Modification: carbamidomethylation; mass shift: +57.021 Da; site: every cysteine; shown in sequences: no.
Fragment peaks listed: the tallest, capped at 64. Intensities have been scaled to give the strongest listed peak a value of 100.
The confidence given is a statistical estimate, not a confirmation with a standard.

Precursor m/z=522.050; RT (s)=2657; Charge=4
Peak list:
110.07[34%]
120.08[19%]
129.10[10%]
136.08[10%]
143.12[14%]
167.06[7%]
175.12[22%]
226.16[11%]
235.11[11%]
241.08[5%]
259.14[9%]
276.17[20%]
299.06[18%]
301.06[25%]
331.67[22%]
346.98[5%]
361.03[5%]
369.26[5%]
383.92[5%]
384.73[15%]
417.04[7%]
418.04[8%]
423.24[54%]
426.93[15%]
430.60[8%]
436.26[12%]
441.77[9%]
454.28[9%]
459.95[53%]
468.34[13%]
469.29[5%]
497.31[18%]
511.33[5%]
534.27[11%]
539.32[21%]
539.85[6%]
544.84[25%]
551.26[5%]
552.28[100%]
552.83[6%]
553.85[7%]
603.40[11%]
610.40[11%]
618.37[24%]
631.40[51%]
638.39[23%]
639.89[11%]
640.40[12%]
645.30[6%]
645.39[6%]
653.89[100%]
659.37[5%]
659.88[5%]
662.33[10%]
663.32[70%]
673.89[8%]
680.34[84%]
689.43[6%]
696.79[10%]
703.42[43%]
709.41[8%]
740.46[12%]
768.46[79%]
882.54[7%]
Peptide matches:
1. RIVVYHPKIEAVQEFTR | 0.99
Molecular formula: C96H153N27O25 | Neutral mass: 2084.171 Da
Labelled peaks: y1 (175.12); y2 (276.17); y3 (423.24); y4 (552.28); y5 (680.34); y11^2+ (659.37); b3 (369.26); b4 (468.34); b5 (631.40); b6 (768.46); b6^2+ (384.73); b8^2+ (497.31); b9^2+ (553.85); b10^2+ (618.37); b11^2+ (653.89); b11^3+ (436.26); b12^2+ (703.42); b12^3+ (469.29); y2-NH3 (259.14); y4-H2O (534.27); y5-H2O (662.33); y5-NH3 (663.32); y5-H2O^2+ (331.67); b4-NH3^2+ (226.16); b9-H2O^2+ (544.84); a6 (740.46); int. PKIEA (539.32); int. PKIEAV (638.39); H immonium (110.07); F immonium (120.08); Y immonium (136.08)

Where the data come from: Material from Homo sapiens was analysed. Cleaved with trypsin. Fragmentation: HCD.